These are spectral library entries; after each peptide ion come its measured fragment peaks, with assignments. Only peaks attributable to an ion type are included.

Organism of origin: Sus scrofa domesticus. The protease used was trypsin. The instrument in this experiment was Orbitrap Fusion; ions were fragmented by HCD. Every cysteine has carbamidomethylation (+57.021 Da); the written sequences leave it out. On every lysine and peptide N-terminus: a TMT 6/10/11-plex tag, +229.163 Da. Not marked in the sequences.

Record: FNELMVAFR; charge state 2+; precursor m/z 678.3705
102.055	12	Imm-E
120.081	64	Imm-F
175.119	53	y1
230.170	100	intact tag
305.160	15	y2-NH3
377.238	15	b1
620.323	25	b3
733.409	32	b4
864.448	52	b5
963.514	14	b6
979.505	12	y8
Posterior probability: 99%

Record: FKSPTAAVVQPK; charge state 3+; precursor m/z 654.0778
230.170	99	intact tag
376.275	41	y1
473.328	100	y2
510.318	19	b5++
545.836	42	b6++
581.355	76	b7++
584.361	18	y3-NH3
601.386	9	y3
630.888	44	b8++
700.453	12	y4
Posterior probability: 99%

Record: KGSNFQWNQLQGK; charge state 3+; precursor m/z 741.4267
159.091	23	Imm-W
230.170	62	intact tag
376.275	25	y1
423.265	26	b4++
433.297	70	y2
496.801	24	b5++
544.329	22	y3-NH3
560.829	100	b6++
561.355	50	y3
653.868	21	b7++
674.439	43	y4
710.890	34	b8++
711.390	35	b8++ 13C
766.403	9	b9-NH3++
774.919	24	b9++
785.472	14	y5-NH3
802.497	13	y5
845.521	10	b4
916.540	22	y6
992.594	12	b5
1120.650	19	b6
Posterior probability: 99%

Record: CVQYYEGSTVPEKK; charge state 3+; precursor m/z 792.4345
136.076	34	Imm-Y
230.170	67	intact tag
293.113	7	internal-YE
362.205	12	a1
367.270	14	y2++
376.275	22	y1
390.201	33	b1
461.274	7	a2
480.318	70	y4++
489.269	20	b2
529.852	13	y5++
580.376	6	y6++
589.331	7	a3
617.327	44	b3
652.402	11	y8++
733.533	10	y2
752.393	6	a4
780.390	52	b4
798.452	8	y10++
879.985	8	y11++
943.453	24	b5
959.626	100	y4
1072.494	14	b6
1129.515	9	b7
1216.549	6	b8
1299.586	7	b9-H2O
1317.589	7	b9
Posterior probability: 99%

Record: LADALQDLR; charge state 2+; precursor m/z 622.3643
158.092	7	y1-NH3
175.119	27	y1
230.170	70	intact tag
271.176	7	y2-NH3
288.203	100	y2
315.259	11	a1
343.254	15	b1
414.291	7	b2
451.245	6	y8++
529.318	34	b3
600.355	26	b4
713.438	17	b5
715.408	22	y6
841.496	6	b6
901.472	8	y8
956.522	34	b7
Posterior probability: 99%